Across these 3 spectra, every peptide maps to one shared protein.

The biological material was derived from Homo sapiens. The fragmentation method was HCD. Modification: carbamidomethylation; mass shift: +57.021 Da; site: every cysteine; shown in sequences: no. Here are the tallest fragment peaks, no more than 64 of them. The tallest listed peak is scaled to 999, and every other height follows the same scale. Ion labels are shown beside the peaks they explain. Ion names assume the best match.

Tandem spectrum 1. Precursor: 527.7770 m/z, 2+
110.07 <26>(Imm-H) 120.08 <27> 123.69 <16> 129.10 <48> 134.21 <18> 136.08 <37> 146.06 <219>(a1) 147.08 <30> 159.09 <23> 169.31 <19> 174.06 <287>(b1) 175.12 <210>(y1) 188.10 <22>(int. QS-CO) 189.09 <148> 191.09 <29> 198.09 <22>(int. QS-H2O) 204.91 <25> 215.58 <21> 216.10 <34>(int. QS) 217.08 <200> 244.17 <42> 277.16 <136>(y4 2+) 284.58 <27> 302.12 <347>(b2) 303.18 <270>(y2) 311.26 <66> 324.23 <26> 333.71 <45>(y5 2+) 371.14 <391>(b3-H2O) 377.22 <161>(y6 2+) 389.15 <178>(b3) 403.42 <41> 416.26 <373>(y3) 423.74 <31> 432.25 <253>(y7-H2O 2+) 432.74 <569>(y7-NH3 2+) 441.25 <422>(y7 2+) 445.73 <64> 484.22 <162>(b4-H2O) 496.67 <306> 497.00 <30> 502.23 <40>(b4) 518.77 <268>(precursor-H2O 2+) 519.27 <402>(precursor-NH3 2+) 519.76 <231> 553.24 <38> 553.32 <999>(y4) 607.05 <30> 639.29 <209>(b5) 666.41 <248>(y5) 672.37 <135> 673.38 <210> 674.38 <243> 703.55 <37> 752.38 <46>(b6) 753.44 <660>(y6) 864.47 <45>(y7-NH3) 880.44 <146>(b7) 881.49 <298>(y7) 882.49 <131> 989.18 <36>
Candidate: [+42.0106]-MQSLHLQR (very high)

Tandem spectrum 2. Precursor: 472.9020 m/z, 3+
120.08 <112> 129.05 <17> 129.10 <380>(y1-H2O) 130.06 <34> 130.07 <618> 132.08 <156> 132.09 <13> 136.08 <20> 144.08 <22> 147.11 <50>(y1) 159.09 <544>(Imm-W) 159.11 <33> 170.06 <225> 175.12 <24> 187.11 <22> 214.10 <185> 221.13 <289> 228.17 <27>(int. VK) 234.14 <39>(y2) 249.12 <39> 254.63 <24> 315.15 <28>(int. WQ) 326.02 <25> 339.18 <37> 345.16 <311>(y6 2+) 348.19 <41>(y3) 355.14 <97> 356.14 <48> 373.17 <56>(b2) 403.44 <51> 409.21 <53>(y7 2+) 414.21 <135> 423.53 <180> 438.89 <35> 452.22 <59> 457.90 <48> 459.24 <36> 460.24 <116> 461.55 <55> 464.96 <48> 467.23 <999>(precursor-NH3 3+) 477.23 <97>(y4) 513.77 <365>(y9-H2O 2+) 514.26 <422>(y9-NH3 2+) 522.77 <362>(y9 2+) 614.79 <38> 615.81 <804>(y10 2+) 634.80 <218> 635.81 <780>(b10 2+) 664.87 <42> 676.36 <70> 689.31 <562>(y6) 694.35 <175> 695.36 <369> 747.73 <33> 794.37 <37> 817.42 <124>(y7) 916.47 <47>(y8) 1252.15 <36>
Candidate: WWQVKPDENSK (very high)

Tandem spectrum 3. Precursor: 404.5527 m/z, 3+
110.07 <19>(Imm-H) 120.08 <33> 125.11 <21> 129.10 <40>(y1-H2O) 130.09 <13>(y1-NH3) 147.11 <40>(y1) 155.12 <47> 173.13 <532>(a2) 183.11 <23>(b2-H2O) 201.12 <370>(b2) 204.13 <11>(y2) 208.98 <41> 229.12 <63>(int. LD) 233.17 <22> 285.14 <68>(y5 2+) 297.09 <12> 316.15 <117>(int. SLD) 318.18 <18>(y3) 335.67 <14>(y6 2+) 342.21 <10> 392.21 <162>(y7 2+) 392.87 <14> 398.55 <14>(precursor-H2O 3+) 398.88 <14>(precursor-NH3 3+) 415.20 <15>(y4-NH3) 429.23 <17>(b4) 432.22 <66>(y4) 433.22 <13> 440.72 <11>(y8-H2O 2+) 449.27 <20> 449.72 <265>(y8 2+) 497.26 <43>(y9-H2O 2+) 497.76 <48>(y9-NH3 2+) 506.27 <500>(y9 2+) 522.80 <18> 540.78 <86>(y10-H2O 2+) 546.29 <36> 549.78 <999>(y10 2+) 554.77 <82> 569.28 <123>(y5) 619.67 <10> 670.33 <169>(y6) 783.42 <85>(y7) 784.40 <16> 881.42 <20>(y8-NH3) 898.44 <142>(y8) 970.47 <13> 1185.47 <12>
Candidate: LSLDLTHNNGK (very high)

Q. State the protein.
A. Rho GTPase-activating protein 12 (ARHGAP12, Q8IWW6).

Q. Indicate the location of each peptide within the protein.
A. WWQVKPDENSK (50-60), MQSLHLQR (95-102), LSLDLTHNNGK (148-158).

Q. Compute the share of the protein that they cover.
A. Sequence coverage: 30/846 residues, 4%.